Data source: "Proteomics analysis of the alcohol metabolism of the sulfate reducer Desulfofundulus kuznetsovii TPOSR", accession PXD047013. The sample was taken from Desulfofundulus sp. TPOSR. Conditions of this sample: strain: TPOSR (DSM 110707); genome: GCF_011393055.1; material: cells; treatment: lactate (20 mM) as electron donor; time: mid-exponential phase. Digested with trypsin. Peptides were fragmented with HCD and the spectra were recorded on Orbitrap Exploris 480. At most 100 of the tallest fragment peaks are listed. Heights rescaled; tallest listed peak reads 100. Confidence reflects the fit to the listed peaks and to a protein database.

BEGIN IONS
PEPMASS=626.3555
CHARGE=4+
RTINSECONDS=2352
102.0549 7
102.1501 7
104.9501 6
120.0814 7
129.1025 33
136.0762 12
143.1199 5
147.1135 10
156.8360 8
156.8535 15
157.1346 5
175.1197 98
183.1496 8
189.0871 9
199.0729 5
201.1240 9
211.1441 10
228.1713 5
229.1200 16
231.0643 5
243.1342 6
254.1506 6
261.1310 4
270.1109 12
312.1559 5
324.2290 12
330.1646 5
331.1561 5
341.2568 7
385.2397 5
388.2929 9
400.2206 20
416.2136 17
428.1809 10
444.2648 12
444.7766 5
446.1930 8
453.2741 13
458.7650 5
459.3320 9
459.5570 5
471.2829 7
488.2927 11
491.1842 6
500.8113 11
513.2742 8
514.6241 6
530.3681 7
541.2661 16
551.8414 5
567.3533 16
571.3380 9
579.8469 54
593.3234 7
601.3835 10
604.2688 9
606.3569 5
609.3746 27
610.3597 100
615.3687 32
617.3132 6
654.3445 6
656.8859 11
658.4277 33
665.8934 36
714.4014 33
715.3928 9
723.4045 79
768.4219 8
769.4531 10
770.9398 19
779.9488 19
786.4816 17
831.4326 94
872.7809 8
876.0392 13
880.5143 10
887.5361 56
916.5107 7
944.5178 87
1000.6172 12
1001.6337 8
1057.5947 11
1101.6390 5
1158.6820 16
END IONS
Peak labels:
y1-H2O 129.1025
y1 147.1135
internal ID-CO 201.1240
b2-NH3 211.1441
b2 228.1713
internal ID 229.1200
internal DD 231.0643
internal IDT-H2O 312.1559
b3-NH3 324.2290
internal IDT 330.1646
b3 341.2568
y3 388.2929
internal ITQG 400.2206
b7^2 416.2136
y9^2 444.2648
y4 459.3320
b4 488.2927
internal M(ox)IDD 491.1842
y10^2 500.8113
y5 530.3681
y12-NH3^2 571.3380
y12^2 579.8469
b5 601.3835
y13-H2O^2 606.3569
y13^2 615.3687
y14-H2O^2 656.8859
y7 658.4277
y14^2 665.8934
y15-H2O^2 714.4014
y15^2 723.4045
y8-NH3 769.4531
y16-H2O^2 770.9398
y16^2 779.9488
y8 786.4816
b7 831.4326
b8-CH4SO 880.5143
y9 887.5361
b8 944.5178
y10 1000.6172
b9 1057.5947
y12 1158.6820
Likeliest peptide: KVIM(ox)IDDIIDTAGTITQGAAALKK
P(correct): 99%
Also possible: none
Mods: oxidation on M4
Chemical formula: C109H192N28O36S
Explained intensity: 61%
Precursor neutral mass: 2501.393 Da
Residues whose order the peaks leave open: K1-V2, G13-T14, G18-A19, L22-K23